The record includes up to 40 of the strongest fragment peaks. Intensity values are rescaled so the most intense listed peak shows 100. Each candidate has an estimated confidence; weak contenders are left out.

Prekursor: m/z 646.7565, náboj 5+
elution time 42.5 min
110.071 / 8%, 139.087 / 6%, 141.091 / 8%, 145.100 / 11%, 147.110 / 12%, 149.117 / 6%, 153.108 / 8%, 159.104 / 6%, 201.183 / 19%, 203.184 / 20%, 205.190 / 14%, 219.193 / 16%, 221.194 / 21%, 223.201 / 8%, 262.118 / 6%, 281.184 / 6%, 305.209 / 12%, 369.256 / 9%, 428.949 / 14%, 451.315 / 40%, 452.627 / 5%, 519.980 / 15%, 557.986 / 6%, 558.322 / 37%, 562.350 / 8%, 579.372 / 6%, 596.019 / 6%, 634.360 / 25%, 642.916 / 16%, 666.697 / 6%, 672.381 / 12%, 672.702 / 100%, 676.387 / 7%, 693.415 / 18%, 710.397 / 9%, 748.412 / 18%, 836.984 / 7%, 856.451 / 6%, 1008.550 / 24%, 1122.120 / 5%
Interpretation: [iTRAQ8plex]-K[iTRAQ8plex]K[iTRAQ8plex]DASDDLDDLNFFNQK[iTRAQ8plex] 99%
Mods: an iTRAQ 8-plex tag on the N-terminus, an iTRAQ 8-plex tag on K1, an iTRAQ 8-plex tag on K2 and an iTRAQ 8-plex tag on K17
Precursor error: -7.4 ppm
Explained intensity: 66%
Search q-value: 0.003
Neutral mass: 3228.746 Da
Marked peaks: 262.118 [internal-NF]; 305.209 [whole tag]; 369.256 [b1²⁺]; 428.949 [b3³⁺]; 451.315 [y1]; 452.627 [b4³⁺]; 519.980 [b6³⁺]; 558.322 [b7³⁺]; 562.350 [y2-NH3]; 579.372 [y2]; 596.019 [b8³⁺]; 634.360 [b9³⁺]; 642.916 [b3²⁺]; 672.702 [b10³⁺]; 676.387 [y3-NH3]; 693.415 [y3]; 710.397 [b11³⁺]; 748.412 [b12³⁺]; 836.984 [b7²⁺]; 1008.550 [b10²⁺]; 1122.120 [b12²⁺]

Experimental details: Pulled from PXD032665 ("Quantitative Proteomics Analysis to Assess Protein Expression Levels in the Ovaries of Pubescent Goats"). organism=Capra hircus. The digesting enzyme was trypsin. Analysis was carried out on Q Exactive HF.